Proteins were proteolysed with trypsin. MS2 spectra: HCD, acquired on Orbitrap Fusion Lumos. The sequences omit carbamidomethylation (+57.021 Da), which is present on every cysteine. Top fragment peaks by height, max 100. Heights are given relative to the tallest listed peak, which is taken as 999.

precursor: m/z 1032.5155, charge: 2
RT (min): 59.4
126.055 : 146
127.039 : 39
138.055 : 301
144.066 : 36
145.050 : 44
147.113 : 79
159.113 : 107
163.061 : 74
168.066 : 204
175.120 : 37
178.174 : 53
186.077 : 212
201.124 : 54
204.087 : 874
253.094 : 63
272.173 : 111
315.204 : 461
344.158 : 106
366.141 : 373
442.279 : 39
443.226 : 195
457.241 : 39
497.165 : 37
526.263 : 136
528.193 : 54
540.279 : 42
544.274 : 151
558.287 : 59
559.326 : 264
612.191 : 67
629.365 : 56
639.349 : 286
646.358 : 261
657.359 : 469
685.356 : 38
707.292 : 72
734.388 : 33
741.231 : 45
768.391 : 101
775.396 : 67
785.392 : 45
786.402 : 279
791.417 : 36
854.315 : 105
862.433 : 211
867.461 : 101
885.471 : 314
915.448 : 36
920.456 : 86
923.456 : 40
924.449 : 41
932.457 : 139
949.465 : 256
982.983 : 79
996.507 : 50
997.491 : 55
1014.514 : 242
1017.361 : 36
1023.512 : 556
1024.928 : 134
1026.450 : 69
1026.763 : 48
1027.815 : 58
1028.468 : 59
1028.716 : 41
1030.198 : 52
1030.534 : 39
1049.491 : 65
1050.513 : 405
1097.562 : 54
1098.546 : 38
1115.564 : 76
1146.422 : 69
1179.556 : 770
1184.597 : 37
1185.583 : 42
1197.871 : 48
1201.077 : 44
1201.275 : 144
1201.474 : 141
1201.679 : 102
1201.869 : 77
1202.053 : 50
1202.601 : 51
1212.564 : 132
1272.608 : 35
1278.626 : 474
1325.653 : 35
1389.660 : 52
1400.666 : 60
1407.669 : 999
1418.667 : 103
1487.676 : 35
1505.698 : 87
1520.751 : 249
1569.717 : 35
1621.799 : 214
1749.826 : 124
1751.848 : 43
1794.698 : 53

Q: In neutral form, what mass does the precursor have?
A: First m/z − 1.00728, then × 2: 2063.016 Da.

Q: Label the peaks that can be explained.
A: y1+ +K 147.113, y3+ +PA 315.204, y5+ +PF 559.326, y6+ +S 646.358, y7+ +E 775.396, y8+ +S 862.433, y9+ +S 949.465, y10+ +T 1050.513, y11+ +E 1179.556, y12+ +V 1278.626, y13+ +Q[Deamidated] 1407.669, y14+ +I 1520.751, y15+ +T 1621.799, y18++ +GGQ 932.457, y19++ +T 982.983, b2+ +VT 201.124, b5+ +GGQ 443.226, b6+ +T 544.274, b7+ +I 657.359, b8+ +Q[Deamidated] 786.402, b9+ +V 885.471, b10+ +E 1014.514, b11+ +T 1115.564, b12+ +S 1202.601, b14+ +SE 1418.667, b15+ +S 1505.698, b17+ +PF 1749.826, y13-H2O+ 1389.660, y18-H2O++ 923.456, b6-H2O+ 526.263, b7-H2O+ 639.349, b8-H2O+ 768.391, b9-H2O+ 867.461, b10-H2O+ 996.507, b10-NH3+ 997.491, b13-NH3+ 1272.608, b14-H2O+ 1400.666, a7+ 629.365, precursor-H2O++ 1023.512, TGGQ internal 344.158

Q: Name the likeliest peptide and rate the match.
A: VTGGQTIQ[Deamidated]VETSSESPFPAK 0.99

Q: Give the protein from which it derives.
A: Microtubule-associated protein 2 (Map2, P20357, Mus musculus), residues 776 to 795.